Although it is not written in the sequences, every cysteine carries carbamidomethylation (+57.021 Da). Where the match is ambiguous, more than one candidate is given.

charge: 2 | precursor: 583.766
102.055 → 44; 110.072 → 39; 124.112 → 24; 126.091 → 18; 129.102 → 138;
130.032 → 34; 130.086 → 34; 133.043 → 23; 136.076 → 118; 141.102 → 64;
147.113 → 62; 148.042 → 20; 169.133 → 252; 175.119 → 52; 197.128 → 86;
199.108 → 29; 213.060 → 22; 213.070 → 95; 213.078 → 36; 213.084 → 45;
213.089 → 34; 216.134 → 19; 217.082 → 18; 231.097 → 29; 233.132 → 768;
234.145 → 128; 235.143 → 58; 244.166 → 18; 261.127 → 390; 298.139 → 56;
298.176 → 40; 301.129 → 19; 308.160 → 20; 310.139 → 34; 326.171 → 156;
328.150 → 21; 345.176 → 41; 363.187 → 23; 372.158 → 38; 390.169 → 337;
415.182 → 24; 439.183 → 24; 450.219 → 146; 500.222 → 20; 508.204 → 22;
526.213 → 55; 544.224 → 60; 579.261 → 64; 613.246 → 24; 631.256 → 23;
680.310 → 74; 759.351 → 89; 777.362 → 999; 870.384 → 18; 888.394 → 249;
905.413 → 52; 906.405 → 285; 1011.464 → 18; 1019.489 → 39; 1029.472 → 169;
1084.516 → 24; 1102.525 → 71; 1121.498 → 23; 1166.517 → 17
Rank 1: M[+15.9949]IEPTESESK (near certain)
PTMs: oxidation on M1 | Chemical formula: C47H79N11O21S | Monoisotopic mass: 1165.5173 Da | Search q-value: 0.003 | Peptide ends: one end was not made by the enzyme | Residues whose order the peaks leave open: none
Assignments:
* 102.055 = E immonium
* 129.102 = y_1-H2O
* 130.086 = y_1-NH3
* 147.113 = y_1
* 197.128 = b_2-CH4SO
* 199.108 = int. PT
* 213.089 = int. TE-H2O
* 216.134 = y_2-H2O
* 217.082 = int. ES
* 231.097 = int. TE
* 233.132 = a_2
* 234.145 = y_2
* 261.127 = b_2
* 310.139 = int. EPT-H2O
* 326.171 = b_3-CH4SO
* 328.150 = int. EPT
* 345.176 = y_3-H2O
* 363.187 = y_3
* 372.158 = b_3-H2O
* 390.169 = b_3
* 415.182 = int. PTES
* 450.219 = y_4
* 544.224 = int. PTESE
* 579.261 = y_5
* 631.256 = int. PTESES
* 680.310 = y_6
* 759.351 = y_7-H2O
* 777.362 = y_7
* 888.394 = y_8-H2O
* 906.405 = y_8
* 1019.489 = y_9
* 1166.517 = precursor

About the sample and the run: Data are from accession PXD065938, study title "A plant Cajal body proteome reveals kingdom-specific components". The sample material stems from Nicotiana benthamiana. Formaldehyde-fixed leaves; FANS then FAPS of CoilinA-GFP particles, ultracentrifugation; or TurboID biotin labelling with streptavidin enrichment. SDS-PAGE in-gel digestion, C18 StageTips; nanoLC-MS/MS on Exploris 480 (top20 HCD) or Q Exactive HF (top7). Sample conditions: material: leaf; extract: streptavidin-enriched biotinylated proteins; treatment: biotin labelling; method: Q Exactive HF, top7; pooled peak list. Proteins were cut into peptides with trypsin. Processing: isotope clusters collapsed and converted to charge 1; other peaks left as measured.